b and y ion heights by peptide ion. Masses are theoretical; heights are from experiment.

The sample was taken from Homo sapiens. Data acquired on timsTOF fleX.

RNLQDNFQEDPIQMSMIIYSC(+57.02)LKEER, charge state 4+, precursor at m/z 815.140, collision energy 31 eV
271.15	809 b2+
384.24	127 b3+
444.72	211 b7++
461.23	491 y7++
508.75	386 b8++
512.29	248 b4+
561.30	687 y4+
573.27	344 b9++
627.32	529 b5+
630.78	999 b10++
655.84	439 y10++
679.31	402 b11++
721.36	222 y11++
735.85	301 b12++
741.36	317 b6+
764.88	444 y12++
799.88	380 b13++
830.40	476 y13++
865.40	412 b14++
888.43	470 b7+
894.43	465 y14++
921.45	333 y7+
950.97	333 y15++
999.50	751 y16++
1016.49	391 b8+
1057.01	254 y17++
1084.51	211 y8+
1121.53	338 y18++
1145.53	227 b9+
1185.56	259 y19++
1259.09	53 y20++
1260.56	328 b10+

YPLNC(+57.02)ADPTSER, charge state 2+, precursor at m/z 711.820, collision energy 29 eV
589.29	999 y5+
834.35	287 b7+
935.39	539 y8+
1049.43	781 y9+
1162.52	115 y10+

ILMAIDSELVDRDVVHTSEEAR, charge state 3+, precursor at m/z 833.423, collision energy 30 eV
415.19	999 y7++
429.25	477 b4+
464.73	816 y8++
542.34	422 b5+
649.83	586 y11++
692.32	477 y6+
829.38	467 y7+
835.45	880 b15++
928.45	486 y8+
954.50	431 b17++
978.97	852 y17++
1035.51	678 y18++
1071.03	715 y19++
1127.06	183 b20++
1136.55	568 y20++

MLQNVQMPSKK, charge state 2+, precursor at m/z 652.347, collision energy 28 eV
245.13	999 b2+
586.30	232 b5+
714.36	91 b6+
718.39	464 y6+
817.46	515 y7+
931.50	424 y8+
942.45	373 b8+
1059.56	525 y9+

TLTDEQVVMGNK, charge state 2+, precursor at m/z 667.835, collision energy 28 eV
316.19	889 b3+
449.22	670 y4+
548.29	146 y5+
560.26	414 b5+
647.35	366 y6+
688.31	999 b6+
775.41	621 y7+
787.38	865 b7+
886.45	719 b8+
904.46	634 y8+
1019.48	816 y9+
1120.53	341 y10+

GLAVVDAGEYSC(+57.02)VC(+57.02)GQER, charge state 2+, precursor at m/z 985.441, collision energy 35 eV
341.22	833 b4+
440.29	879 b5+
489.24	675 y4+
555.31	481 b6+
626.35	527 b7+
649.27	185 y5+
683.37	620 b8+
748.34	537 y6+
812.41	240 b9+
908.37	999 y7+
975.48	416 b10+
1158.47	500 y9+
1222.54	453 b12+
1287.51	462 y10+
1321.61	629 b13+
1415.57	351 y12+
1629.66	462 y14+

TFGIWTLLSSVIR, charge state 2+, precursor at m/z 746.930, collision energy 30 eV
306.14	194 b3+
387.27	490 y3+
419.23	375 b4+
474.30	570 y4+
561.34	751 y5+
605.31	496 b5+
674.42	999 y6+
706.36	563 b6+
787.50	255 y7+
819.44	885 b7+
888.55	322 y8+
932.52	422 b8+
1019.56	134 b9+
1074.63	282 y9+
1187.71	315 y10+
1205.66	255 b11+
1244.74	221 y11+

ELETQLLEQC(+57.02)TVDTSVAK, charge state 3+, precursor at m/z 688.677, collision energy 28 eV
473.22	265 b4+
554.77	707 y10++
601.28	972 b5+
619.29	548 y11++
620.33	637 y6+
675.83	530 y12++
714.37	831 b6+
719.39	707 y7+
732.37	999 y13++
820.44	601 y8+
827.45	318 b7+
846.93	522 y15++
956.49	522 b8+
980.47	327 y9+
1108.53	522 y10+
1237.57	186 y11+

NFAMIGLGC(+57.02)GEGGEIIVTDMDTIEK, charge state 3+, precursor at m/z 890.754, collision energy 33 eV
333.16	311 b3+
389.24	530 y3+
464.20	426 b4+
476.72	792 y8++
490.29	445 y4+
526.25	439 y9++
577.28	353 b5+
582.79	469 y10++
605.31	548 y5+
634.30	280 b6+
703.86	542 y12++
736.35	384 y6+
747.39	390 b7+
851.38	158 y7+
853.91	61 y16++
933.93	286 y17++
952.43	725 y8+
962.44	500 y18++
964.44	347 b9+
1018.98	566 y19++
1021.46	231 b10+
1047.49	152 y20++
1051.50	682 y9+
1104.03	615 y21++
1150.50	292 b11+
1164.58	999 y10+
1277.67	292 y11+
1393.59	128 b14+

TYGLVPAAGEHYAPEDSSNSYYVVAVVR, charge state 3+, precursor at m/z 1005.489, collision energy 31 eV
322.14	999 b3+
435.22	809 b4+
534.29	443 b5+
642.43	658 y6+
773.42	835 b8+
805.49	911 y7+
1241.09	417 y23++

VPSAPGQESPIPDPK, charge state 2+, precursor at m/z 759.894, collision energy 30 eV
244.17	999 y2+
284.16	838 b3+
355.20	752 b4+
456.25	591 y4+
637.33	516 b7+
666.38	344 y6+
753.41	247 y7+
766.37	612 b8+
1063.54	644 b11+
1164.59	763 y11+
1275.62	430 b13+
1322.66	440 y13+